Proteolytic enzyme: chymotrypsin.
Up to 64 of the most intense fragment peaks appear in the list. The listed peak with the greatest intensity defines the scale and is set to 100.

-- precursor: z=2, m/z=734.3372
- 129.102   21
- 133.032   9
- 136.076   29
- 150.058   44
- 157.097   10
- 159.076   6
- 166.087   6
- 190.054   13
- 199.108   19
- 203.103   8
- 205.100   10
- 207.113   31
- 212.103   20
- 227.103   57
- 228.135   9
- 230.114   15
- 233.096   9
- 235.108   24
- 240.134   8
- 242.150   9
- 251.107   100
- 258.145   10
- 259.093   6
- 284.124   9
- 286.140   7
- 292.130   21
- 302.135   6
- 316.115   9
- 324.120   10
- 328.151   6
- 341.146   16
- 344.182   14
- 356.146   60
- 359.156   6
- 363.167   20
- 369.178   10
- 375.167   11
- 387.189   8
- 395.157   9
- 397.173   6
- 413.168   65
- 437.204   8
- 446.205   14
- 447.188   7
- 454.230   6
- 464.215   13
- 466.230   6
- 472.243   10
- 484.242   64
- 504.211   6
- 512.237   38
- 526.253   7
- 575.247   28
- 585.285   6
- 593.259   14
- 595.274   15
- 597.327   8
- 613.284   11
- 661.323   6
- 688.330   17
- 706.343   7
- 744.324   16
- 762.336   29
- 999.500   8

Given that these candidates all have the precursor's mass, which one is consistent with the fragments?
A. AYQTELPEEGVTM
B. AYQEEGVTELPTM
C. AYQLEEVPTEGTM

AYQTELPEEGVTM, choice A. The number of matched b and y ions is 8 for A, 4 for B and 4 for C.

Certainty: 0.99
Peak labels:
y(2): 251.107
internal PEEG: 413.168
internal PEE: 356.146
y(1): 150.058
internal PEEGV: 512.237
a(2): 207.113
y(7): 762.336
immonium Y: 136.076
b(5)-H2O: 575.247
b(2): 235.108
b(3): 363.167
b(6)-H2O: 688.330
internal QTE-H2O: 341.146
y(7)-H2O: 744.324
b(5): 593.259
internal TEL: 344.182
b(4)-H2O: 446.205
b(4): 464.215
internal PEEGVT: 613.284
internal GVT: 258.145
internal QTEL: 472.243
y(2)-H2O: 233.096
internal EEG: 316.115
internal EGVT: 387.189
internal GVT-H2O: 240.134
b(6): 706.343
b(4)-NH3: 447.188
internal EGV: 286.140
internal QTE: 359.156